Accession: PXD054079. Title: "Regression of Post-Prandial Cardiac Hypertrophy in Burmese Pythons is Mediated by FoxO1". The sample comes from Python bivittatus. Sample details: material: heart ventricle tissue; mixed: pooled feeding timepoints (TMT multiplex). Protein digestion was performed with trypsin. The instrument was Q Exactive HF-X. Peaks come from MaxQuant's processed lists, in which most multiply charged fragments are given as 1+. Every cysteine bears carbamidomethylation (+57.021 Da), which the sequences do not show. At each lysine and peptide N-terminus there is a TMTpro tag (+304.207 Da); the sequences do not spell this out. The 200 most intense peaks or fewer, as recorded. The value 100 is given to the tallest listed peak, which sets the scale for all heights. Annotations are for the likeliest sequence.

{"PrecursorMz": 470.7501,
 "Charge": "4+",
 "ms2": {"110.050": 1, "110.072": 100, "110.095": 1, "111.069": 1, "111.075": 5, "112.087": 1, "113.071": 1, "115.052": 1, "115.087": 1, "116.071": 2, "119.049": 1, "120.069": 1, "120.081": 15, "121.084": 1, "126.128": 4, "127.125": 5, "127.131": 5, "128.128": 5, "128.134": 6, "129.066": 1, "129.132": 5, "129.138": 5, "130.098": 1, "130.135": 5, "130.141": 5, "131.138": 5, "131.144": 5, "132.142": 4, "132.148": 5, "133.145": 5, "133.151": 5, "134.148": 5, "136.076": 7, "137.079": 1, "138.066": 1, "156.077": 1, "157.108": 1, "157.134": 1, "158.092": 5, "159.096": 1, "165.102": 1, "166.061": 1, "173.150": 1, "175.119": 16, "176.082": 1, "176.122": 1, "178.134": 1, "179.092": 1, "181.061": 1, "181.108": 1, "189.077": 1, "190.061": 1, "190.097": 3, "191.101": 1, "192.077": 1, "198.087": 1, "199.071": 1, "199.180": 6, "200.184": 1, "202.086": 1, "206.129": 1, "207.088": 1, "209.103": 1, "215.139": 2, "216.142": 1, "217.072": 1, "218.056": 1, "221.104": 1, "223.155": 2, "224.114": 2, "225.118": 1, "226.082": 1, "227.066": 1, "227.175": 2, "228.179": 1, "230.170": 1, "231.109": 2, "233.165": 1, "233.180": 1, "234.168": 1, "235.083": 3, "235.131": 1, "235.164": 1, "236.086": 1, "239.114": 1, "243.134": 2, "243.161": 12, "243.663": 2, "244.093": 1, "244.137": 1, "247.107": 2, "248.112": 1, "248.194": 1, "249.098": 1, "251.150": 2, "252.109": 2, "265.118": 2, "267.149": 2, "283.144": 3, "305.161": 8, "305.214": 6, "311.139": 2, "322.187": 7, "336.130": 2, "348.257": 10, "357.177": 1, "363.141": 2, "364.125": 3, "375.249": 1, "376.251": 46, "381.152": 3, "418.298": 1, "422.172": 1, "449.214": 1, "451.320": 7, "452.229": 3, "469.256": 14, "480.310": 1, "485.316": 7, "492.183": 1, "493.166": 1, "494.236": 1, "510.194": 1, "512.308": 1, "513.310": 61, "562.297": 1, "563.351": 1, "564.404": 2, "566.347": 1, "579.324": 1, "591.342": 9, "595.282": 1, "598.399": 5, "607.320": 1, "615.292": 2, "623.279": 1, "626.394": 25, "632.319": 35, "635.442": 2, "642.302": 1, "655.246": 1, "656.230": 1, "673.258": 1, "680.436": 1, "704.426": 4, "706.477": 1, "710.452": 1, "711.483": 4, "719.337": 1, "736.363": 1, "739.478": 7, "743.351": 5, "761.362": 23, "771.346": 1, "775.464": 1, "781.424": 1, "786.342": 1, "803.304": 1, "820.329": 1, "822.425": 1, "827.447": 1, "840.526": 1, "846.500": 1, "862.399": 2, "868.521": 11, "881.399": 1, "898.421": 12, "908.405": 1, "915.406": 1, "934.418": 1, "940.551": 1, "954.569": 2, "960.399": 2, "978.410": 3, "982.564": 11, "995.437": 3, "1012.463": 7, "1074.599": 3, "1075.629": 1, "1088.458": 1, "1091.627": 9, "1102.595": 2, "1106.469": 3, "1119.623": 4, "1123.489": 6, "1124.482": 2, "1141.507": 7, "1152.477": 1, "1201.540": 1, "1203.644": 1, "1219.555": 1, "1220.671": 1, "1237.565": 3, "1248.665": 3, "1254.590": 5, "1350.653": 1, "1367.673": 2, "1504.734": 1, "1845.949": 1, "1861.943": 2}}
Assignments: 175.119 y1+ +R, 322.187 y2+ +F, 235.131 y3++ +F, 632.319 y4+ +Y, 761.362 y5+ +E, 898.421 y6+ +H, 1012.463 y7+ +N, 1141.507 y8+ +E, 1254.590 y9+ +I, 1367.673 y10+ +L, 1504.734 y11+ +H, 376.251 b1+ +A, 513.310 b2+ +H, 626.394 b3+ +L, 739.478 b4+ +I, 868.521 b5+ +E, 982.564 b6+ +N, 1119.623 b7+ +H, 1248.665 b8+ +E, 157.108 y1-H2O+, 158.092 y1-NH3+, 305.161 y2-NH3+, 452.229 y3-NH3+, 615.292 y4-NH3+, 743.351 y5-H2O+, 881.399 y6-NH3+, 995.437 y7-NH3+, 1123.489 y8-H2O+, 1237.565 y9-NH3+, 1350.653 y10-NH3+, 1102.595 b7-NH3+, 348.257 a1+, 485.316 a2+, 598.399 a3+, 711.483 a4+, 840.526 a5+, 954.569 a6+, 1091.627 a7+, 1220.671 a8+, 199.180 int(LI-CO), 215.139 int(IE-CO), 223.155 int(HL-CO), 224.114 int(NH-CO), 226.082 int(EN-H2O), 227.175 int(LI), 243.134 int(IE), 244.093 int(EN), 251.150 int(HL), 252.109 int(NH), 283.144 int(YF-CO), 311.139 int(YF), 357.177 int(IEN), 363.141 int(ENH-H2O), 381.152 int(ENH), 494.236 int(IENH), 510.194 int(ENHE), 110.072 imm. H, 112.087 imm. R-NH3, 120.081 imm. F, 136.076 imm. Y, 305.214 whole tag, 126.128 reporter, 127.125 reporter, 127.131 reporter, 128.128 reporter, 128.134 reporter, 129.132 reporter, 129.138 reporter, 130.135 reporter, 130.141 reporter, 131.138 reporter, 131.144 reporter, 132.142 reporter, 132.148 reporter, 133.145 reporter, 133.151 reporter, 134.148 reporter, 111.075 imm. H M+1, 121.084 imm. F M+1, 137.079 imm. Y M+1, 159.096 y1-NH3+ M+1, 176.122 y1+ M+1, 200.184 int(LI-CO) M+1, 216.142 int(IE-CO) M+1, 225.118 int(NH-CO) M+1, 228.179 int(LI) M+1
Proposed sequence: AHLIENHEYFFR (99%)
Mods: only the fixed ones; Monoisotopic mass: 1878.9702 Da; Precursor mass error: +0.6 ppm; Intensity explained: 81%; Bonds covered: 11 of 11; Protein's organism: Python bivittatus; Precursor neutral mass: 1878.971 Da; Order not fixed by the main ion series: none